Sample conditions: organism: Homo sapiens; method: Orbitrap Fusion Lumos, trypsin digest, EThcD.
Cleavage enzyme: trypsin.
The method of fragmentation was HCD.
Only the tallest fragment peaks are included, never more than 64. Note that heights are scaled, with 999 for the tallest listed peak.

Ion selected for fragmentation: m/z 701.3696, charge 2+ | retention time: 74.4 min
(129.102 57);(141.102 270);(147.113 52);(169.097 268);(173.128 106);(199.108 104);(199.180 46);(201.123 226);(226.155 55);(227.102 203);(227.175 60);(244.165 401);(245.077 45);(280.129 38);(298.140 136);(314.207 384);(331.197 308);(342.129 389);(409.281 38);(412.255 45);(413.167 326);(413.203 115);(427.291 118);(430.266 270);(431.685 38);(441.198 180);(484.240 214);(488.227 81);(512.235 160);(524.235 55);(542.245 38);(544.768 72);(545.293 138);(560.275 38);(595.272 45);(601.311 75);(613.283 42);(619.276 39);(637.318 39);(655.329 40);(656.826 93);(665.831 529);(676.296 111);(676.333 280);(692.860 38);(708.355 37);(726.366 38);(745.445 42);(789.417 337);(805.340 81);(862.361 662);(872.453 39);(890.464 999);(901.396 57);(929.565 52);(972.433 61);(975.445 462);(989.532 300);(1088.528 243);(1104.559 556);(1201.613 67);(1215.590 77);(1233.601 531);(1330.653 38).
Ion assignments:
m/z 619.276: y4
m/z 676.296: y5 +G
m/z 805.340: y6 +E
m/z 862.361: y7 +G
m/z 431.685: y7++
m/z 975.445: y8 +L
m/z 488.227: y8++
m/z 1088.528: y9 +L
m/z 544.768: y9++
m/z 1201.613: y10 +L
m/z 601.311: y10++
m/z 201.123: b2 +SL
m/z 314.207: b3 +L
m/z 427.291: b4 +L
m/z 409.281: b4-H2O
m/z 173.128: a2
m/z 692.860: precursor-NH3++
Interpretation: SLLLLGEGHC(+57.02)FR
P(correct): 0.99
Chemical formula: C62H100N18O17S; Monoisotopic mass: 1400.7235 Da; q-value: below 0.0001; Measured neutral mass: 1400.725 Da; Residues whose order the peaks leave open: S1-L2, H9-R12
Likely co-fragmented peptide: APEDVTLMDVSPK, 2+, precursor 701.35. Ions: y1 147.113, b2 169.097, y2 244.165, b3 298.140, y3 331.197, b4 413.167, y4 430.266, b5 512.235, y5 545.293, b6 613.283, y6 676.333, b7 726.366, y7 789.417, y8 890.464, b9 972.433, y9 989.532, y10 1104.559, y11 1233.601, y12 1330.653